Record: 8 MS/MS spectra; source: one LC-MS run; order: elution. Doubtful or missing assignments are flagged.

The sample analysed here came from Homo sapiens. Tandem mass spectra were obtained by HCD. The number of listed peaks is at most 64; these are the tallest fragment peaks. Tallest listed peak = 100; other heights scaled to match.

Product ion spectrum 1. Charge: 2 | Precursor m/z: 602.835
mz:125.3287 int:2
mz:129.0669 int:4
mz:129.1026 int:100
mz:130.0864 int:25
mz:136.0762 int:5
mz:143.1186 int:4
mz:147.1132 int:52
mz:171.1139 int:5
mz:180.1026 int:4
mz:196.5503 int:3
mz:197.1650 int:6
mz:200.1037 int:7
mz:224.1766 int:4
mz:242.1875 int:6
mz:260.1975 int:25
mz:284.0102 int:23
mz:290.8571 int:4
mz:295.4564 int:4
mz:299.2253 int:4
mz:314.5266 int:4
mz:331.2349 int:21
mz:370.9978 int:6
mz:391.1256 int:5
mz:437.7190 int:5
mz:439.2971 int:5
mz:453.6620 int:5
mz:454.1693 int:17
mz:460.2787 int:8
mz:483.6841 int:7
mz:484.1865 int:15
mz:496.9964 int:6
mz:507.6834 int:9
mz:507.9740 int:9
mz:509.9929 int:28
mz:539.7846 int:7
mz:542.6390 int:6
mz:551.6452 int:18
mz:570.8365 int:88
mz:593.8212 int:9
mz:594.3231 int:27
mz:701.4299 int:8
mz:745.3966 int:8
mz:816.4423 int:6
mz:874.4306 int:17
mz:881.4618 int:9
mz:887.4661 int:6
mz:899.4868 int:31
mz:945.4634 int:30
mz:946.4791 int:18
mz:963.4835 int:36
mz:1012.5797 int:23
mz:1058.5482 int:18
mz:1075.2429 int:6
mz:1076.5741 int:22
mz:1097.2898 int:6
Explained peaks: 147.1132 is y1 +K, 260.1975 is y2 +L, 331.2349 is y3 +A, 460.2787 is y4 +E, 701.4299 is y6 +QL, 816.4423 is y7 +D, 963.4835 is y8 +M(+15.99), 1076.5741 is y9 +L, 242.1875 is b2 +KL, 745.3966 is b6, 874.4306 is b7 +E, 437.7190 is b7++, 945.4634 is b8 +A, 1058.5482 is b9 +L, 129.1026 is y1-H2O, 130.0864 is y1-NH3, 899.4868 is y8-CH4SO, 224.1766 is b2-H2O, 570.8365 is prec-CH4SO++, 593.8212 is prec-H2O++, 594.3231 is prec-NH3++
Ranked matches: {"KLM(+15.99)DQLEALK": "99%"}
Molecular formula: C52H93N13O17S
Calculated mass: 1203.6533 Da
Source protein: Vacuolar protein sorting-associated protein VTA1 homolog (VTA1, Q9NP79)
Precursor neutral mass: 1203.655 Da

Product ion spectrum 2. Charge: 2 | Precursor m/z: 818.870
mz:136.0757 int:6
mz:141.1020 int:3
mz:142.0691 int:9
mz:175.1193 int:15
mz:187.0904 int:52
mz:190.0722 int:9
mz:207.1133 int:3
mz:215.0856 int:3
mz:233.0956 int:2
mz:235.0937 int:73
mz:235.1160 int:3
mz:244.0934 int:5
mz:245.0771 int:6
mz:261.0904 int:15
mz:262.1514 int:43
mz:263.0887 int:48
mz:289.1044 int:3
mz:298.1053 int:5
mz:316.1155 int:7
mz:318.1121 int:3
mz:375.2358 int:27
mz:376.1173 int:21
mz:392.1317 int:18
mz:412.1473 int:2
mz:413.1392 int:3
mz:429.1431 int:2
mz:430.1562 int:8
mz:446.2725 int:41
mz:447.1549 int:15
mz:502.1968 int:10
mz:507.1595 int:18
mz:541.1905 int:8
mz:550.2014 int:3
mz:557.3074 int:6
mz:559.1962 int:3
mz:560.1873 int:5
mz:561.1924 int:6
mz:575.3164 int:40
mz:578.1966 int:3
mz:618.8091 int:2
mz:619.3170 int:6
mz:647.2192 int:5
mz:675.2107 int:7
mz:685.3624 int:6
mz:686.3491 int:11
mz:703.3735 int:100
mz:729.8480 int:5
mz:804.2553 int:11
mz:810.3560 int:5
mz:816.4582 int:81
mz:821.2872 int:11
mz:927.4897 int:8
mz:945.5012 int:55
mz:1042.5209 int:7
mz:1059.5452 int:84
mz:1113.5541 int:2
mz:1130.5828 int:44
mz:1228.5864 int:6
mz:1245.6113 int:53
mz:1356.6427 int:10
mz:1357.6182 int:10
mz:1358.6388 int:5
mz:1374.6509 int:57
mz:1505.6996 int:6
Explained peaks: 175.1193 is y1 +R, 262.1514 is y2 +S, 375.2358 is y3 +L, 446.2725 is y4 +A, 575.3164 is y5 +E, 703.3735 is y6 +Q, 816.4582 is y7 +I, 945.5012 is y8 +E, 1059.5452 is y9 +N, 1130.5828 is y10 +A, 1245.6113 is y11 +D, 1374.6509 is y12 +E, 1505.6996 is y13 +M, 263.0887 is b2 +MM, 392.1317 is b3 +E, 507.1595 is b4 +D, 578.1966 is b5 +A, 821.2872 is b7 +NE, 557.3074 is y5-H2O, 685.3624 is y6-H2O, 686.3491 is y6-NH3, 927.4897 is y8-H2O, 1042.5209 is y9-NH3, 1113.5541 is y10-NH3, 1228.5864 is y11-NH3, 1356.6427 is y12-H2O, 1357.6182 is y12-NH3, 245.0771 is b2-H2O, 560.1873 is b5-H2O, 675.2107 is b6-NH3, 804.2553 is b7-NH3, 235.0937 is a2, 550.2014 is a5, 810.3560 is prec-NH3++, 233.0956 is internal-ME-CO, 244.0934 is internal-NE, 261.0904 is internal-ME, 298.1053 is internal-EDA-H2O, 316.1155 is internal-EDA, 376.1173 is internal-MED, 430.1562 is internal-EDAN, 447.1549 is internal-MEDA
Ranked matches: {"MMEDANEIQEALSR": "99%"}
Molecular formula: C65H109N19O26S2
Calculated mass: 1635.7233 Da
Source protein: Charged multivesicular body protein 5 (CHMP5, Q9NZZ3)
Precursor neutral mass: 1635.725 Da

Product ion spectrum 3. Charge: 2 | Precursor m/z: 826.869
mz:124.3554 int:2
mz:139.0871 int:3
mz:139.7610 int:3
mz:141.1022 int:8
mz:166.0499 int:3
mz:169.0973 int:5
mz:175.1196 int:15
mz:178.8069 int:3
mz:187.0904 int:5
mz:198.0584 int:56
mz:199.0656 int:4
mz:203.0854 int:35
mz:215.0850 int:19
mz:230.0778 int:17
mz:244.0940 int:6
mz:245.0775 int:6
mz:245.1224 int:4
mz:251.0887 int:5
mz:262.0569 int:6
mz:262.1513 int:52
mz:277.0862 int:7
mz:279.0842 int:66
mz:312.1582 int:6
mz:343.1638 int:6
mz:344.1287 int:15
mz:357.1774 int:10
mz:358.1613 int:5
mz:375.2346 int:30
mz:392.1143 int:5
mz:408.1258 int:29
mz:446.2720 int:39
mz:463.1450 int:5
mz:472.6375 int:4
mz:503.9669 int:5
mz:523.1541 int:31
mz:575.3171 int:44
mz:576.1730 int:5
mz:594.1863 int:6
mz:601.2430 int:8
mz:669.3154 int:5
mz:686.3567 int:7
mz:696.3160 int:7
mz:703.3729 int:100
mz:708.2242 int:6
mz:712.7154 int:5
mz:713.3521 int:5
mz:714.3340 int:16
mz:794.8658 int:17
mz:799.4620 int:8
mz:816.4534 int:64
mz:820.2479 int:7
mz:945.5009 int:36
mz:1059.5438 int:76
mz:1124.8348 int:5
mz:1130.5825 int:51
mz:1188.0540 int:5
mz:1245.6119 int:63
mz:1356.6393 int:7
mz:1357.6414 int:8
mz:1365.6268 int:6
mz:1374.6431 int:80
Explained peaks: 175.1196 is y1 +R, 262.1513 is y2 +S, 375.2346 is y3 +L, 446.2720 is y4 +A, 575.3171 is y5 +E, 703.3729 is y6 +Q, 816.4534 is y7 +I, 945.5009 is y8 +E, 1059.5438 is y9 +N, 1130.5825 is y10 +A, 1245.6119 is y11 +D, 1374.6431 is y12 +E, 279.0842 is b2 +MM(+15.99), 408.1258 is b3 +E, 523.1541 is b4 +D, 594.1863 is b5 +A, 708.2242 is b6 +N, 245.1224 is y2-NH3, 686.3567 is y6-NH3, 1356.6393 is y12-H2O, 1357.6414 is y12-NH3, 215.0850 is b2-CH4SO, 344.1287 is b3-CH4SO, 576.1730 is b5-H2O, 820.2479 is b7-NH3, 251.0887 is a2, 794.8658 is prec-CH4SO++, 244.0940 is internal-NE, 245.0775 is internal-ED, 277.0862 is internal-M(+15.99)E, 357.1774 is internal-NEI, 392.1143 is internal-M(+15.99)ED
Ranked matches: {"MM(+15.99)EDANEIQEALSR": "70%", "M(+15.99)MEDANEIQEALSR": "30%"}
The fragments leave the site open.
Source protein: Charged multivesicular body protein 5 (CHMP5, Q9NZZ3)
Precursor neutral mass: 1651.723 Da

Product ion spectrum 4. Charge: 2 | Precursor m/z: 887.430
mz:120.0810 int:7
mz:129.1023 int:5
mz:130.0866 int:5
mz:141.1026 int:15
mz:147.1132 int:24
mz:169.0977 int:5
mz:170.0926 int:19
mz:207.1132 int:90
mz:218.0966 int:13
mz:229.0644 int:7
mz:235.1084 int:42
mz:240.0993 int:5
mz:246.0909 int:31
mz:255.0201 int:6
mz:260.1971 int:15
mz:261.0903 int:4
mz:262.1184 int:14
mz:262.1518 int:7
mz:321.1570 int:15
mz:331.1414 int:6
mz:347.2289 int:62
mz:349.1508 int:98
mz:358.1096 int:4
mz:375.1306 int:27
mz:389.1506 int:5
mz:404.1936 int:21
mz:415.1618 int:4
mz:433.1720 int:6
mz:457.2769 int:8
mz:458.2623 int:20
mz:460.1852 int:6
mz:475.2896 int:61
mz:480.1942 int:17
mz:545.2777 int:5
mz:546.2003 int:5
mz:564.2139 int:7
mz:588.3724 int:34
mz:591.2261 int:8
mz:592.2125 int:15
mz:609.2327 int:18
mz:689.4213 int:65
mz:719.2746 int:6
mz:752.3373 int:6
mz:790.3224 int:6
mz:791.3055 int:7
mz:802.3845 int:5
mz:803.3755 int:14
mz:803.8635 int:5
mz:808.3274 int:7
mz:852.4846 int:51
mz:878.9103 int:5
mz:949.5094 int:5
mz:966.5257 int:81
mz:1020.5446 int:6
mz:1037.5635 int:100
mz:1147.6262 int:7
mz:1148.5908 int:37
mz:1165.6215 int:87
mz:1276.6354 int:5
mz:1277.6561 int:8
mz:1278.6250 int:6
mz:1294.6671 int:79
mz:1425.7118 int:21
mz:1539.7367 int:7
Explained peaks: 147.1132 is y1 +K, 260.1971 is y2 +L, 347.2289 is y3 +S, 475.2896 is y4 +Q, 588.3724 is y5 +I, 689.4213 is y6 +T, 852.4846 is y7 +Y, 966.5257 is y8 +N, 1037.5635 is y9 +A, 1165.6215 is y10 +Q, 1294.6671 is y11 +E, 1425.7118 is y12 +M, 1539.7367 is y13 +N, 235.1084 is b2 +SF, 349.1508 is b3 +N, 480.1942 is b4 +M, 609.2327 is b5 +E, 808.3274 is b7 +QA, 129.1023 is y1-H2O, 130.0866 is y1-NH3, 457.2769 is y4-H2O, 458.2623 is y4-NH3, 949.5094 is y8-NH3, 1020.5446 is y9-NH3, 1148.5908 is y10-NH3, 331.1414 is b3-H2O, 591.2261 is b5-H2O, 592.2125 is b5-NH3, 719.2746 is b6-H2O, 790.3224 is b7-H2O, 791.3055 is b7-NH3, 207.1132 is a2, 321.1570 is a3, 878.9103 is prec-NH3++, 218.0966 is internal-NM-CO, 246.0909 is internal-NM, 261.0903 is internal-ME, 262.1184 is internal-FN, 375.1306 is internal-NME, 389.1506 is internal-MEQ, 460.1852 is internal-MEQA, 120.0810 is imm. F
Ranked matches: {"SFNMEQANYTIQSLK": "99%"}
Molecular formula: C77H120N20O26S
Calculated mass: 1772.8403 Da
Source protein: Charged multivesicular body protein 5 (CHMP5, Q9NZZ3)
Precursor neutral mass: 1772.845 Da

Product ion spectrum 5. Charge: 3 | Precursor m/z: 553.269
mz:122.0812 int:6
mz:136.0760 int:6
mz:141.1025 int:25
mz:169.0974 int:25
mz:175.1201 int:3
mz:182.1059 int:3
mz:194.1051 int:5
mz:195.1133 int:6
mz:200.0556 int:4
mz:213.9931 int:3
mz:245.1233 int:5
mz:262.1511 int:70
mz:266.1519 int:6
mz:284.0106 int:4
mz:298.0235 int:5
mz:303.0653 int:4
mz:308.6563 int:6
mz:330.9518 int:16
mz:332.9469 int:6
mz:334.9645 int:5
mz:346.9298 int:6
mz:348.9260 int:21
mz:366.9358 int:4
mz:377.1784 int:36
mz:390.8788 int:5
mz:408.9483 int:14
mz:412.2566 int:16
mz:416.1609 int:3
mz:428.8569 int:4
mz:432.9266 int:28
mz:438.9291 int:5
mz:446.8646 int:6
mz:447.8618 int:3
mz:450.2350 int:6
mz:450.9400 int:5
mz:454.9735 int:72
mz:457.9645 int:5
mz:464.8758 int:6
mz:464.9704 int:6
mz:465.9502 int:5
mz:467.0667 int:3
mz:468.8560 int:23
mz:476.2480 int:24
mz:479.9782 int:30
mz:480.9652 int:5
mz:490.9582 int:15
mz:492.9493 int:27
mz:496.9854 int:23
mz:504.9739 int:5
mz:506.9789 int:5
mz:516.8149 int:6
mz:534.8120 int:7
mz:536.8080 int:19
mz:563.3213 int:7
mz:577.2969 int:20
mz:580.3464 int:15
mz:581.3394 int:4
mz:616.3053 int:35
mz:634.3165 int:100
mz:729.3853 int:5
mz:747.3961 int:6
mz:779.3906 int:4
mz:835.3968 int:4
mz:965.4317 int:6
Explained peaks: 175.1201 is y1 +R, 262.1511 is y2 +S, 377.1784 is y3 +D, 476.2480 is y4 +V, 577.2969 is y5 +T, 634.3165 is y6 +G, 747.3961 is y7 +I, 245.1233 is y2-NH3, 616.3053 is y6-H2O, 308.6563 is y6-H2O++, 729.3853 is y7-H2O
Ranked matches: {"(+43.01)-PPPSLTDC(+57.02)IGTVDSR": "99%"}
Molecular formula: C68H112N20O26S
Calculated mass: 1656.7777 Da
Source protein: Charged multivesicular body protein 5 (CHMP5, Q9NZZ3)
Precursor neutral mass: 1656.785 Da

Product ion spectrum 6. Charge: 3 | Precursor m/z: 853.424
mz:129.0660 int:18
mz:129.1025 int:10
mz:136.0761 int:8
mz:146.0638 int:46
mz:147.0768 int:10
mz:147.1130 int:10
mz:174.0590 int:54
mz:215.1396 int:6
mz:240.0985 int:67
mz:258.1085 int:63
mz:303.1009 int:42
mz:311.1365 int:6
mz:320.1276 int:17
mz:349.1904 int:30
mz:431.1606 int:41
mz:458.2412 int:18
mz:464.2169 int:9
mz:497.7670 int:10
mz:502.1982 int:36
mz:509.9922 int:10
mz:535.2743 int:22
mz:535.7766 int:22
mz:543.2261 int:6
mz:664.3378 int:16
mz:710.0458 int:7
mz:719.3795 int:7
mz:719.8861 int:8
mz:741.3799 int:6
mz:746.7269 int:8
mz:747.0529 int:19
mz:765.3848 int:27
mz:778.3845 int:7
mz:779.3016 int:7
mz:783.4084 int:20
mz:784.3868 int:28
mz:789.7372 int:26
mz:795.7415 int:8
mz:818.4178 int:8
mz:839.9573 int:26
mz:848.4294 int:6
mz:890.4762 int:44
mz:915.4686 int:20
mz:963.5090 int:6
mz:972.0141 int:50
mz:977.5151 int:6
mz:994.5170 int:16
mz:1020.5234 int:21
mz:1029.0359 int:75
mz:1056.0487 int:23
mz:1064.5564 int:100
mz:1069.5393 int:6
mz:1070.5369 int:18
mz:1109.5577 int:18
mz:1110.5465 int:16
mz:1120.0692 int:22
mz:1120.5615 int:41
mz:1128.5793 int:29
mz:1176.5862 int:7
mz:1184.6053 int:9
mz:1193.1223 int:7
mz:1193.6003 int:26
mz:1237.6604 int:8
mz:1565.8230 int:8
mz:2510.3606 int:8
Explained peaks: 147.1130 is y1 +K, 349.1904 is y3 +AM, 464.2169 is y4 +D, 664.3378 is y6 +TV, 765.3848 is y7 +T, 994.5170 is y9 +TK, 497.7670 is y9++, 1109.5577 is y10 +D, 1237.6604 is y11 +K, 719.3795 is y13++ +SL, 1565.8230 is y14 +Q, 783.4084 is y14++, 839.9573 is y15++ +I, 890.4762 is y16++ +T, 972.0141 is y17++ +Y, 1029.0359 is y18++ +N, 1064.5564 is y19++ +A, 1128.5793 is y20++ +Q, 1193.1223 is y21++ +E, 795.7415 is y21+++, 174.0590 is b1 +(+42.01)-M, 303.1009 is b2 +E, 431.1606 is b3 +Q, 502.1982 is b4 +A, 779.3016 is b6 +NY, 129.1025 is y1-H2O, 977.5151 is y9-NH3, 963.5090 is y17-NH3++, 1020.5234 is y18-NH3++, 1056.0487 is y19-NH3++, 1120.0692 is y20-NH3++, 1184.6053 is y21-NH3++, 146.0638 is a1, 215.1396 is internal-TI, 240.0985 is internal-EQ-H2O, 258.1085 is internal-EQ, 136.0761 is imm. Y, 719.8861 is y13++ isotope, 1120.5615 is y20-NH3++ isotope
Ranked matches: {"(+42.01)-MEQANYTIQSLKDTKTTVDAMK": "99%"}
Molecular formula: C108H180N28O39S2
Calculated mass: 2557.2404 Da
Source protein: Charged multivesicular body protein 5 (CHMP5, Q9NZZ3)
Precursor neutral mass: 2557.250 Da

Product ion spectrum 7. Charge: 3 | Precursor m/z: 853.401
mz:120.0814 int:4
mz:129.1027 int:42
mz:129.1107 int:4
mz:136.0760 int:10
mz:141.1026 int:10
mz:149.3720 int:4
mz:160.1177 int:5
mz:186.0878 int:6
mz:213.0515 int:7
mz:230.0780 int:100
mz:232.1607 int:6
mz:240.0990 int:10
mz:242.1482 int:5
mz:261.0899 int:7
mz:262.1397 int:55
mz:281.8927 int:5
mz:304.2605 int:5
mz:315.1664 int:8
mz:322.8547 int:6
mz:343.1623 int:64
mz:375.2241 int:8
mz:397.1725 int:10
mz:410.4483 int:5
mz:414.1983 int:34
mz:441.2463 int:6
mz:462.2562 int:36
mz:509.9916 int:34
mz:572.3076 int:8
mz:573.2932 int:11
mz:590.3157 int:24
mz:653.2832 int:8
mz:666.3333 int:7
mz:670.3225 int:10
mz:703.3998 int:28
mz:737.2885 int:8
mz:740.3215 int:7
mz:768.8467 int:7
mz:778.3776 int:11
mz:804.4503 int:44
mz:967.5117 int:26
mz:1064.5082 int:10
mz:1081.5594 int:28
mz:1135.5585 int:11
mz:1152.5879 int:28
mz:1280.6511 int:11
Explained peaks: 262.1397 is y2 +KD, 375.2241 is y3 +L, 462.2562 is y4 +S, 590.3157 is y5 +Q, 703.3998 is y6 +I, 804.4503 is y7 +T, 967.5117 is y8 +Y, 1081.5594 is y9 +N, 1152.5879 is y10 +A, 1280.6511 is y11 +Q, 230.0780 is b2 +DN, 343.1623 is b3 +L, 414.1983 is b4 +A, 670.3225 is b6 +QQ, 572.3076 is y5-H2O, 573.2932 is y5-NH3, 1135.5585 is y10-NH3, 213.0515 is b2-NH3, 397.1725 is b4-NH3, 653.2832 is b6-NH3, 740.3215 is b7-NH3, 315.1664 is a3, 186.0878 is internal-AN, 242.1482 is internal-IQ, 261.0899 is internal-ME, 441.2463 is internal-LAQQ, 120.0814 is imm. F, 136.0760 is imm. Y
Ranked matches: {"DNLAQQSFNMEQANYTIQSLKD": "99%"}
Molecular formula: C108H168N30O40S
Calculated mass: 2557.1755 Da
Source protein: Charged multivesicular body protein 5 (CHMP5, Q9NZZ3)
Precursor neutral mass: 2557.181 Da

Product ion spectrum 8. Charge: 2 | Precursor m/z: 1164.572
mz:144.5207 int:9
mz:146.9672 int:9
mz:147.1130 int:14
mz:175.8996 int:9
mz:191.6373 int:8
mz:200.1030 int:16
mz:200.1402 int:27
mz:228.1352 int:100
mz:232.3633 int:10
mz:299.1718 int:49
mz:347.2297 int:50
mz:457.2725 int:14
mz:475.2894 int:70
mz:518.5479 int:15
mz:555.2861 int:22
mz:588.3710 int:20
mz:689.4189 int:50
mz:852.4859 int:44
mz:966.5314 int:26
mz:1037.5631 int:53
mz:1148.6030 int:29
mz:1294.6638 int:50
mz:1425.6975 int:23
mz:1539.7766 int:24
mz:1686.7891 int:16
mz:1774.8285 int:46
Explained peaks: 147.1130 is y1 +K, 347.2297 is y3 +SL, 475.2894 is y4 +Q, 588.3710 is y5 +I, 689.4189 is y6 +T, 852.4859 is y7 +Y, 966.5314 is y8 +N, 1037.5631 is y9 +A, 1294.6638 is y11 +EQ, 1425.6975 is y12 +M, 1539.7766 is y13 +N, 1686.7891 is y14 +F, 228.1352 is b2 +NL, 299.1718 is b3 +A, 555.2861 is b5 +QQ, 457.2725 is y4-H2O, 1148.6030 is y10-NH3, 200.1402 is a2, 200.1030 is internal-AQ
Ranked matches: {"NLAQQSFNMEQANYTIQSLK": "99%"}
Molecular formula: C100H158N28O34S
Calculated mass: 2327.1216 Da
Source protein: Charged multivesicular body protein 5 (CHMP5, Q9NZZ3)
Precursor neutral mass: 2327.129 Da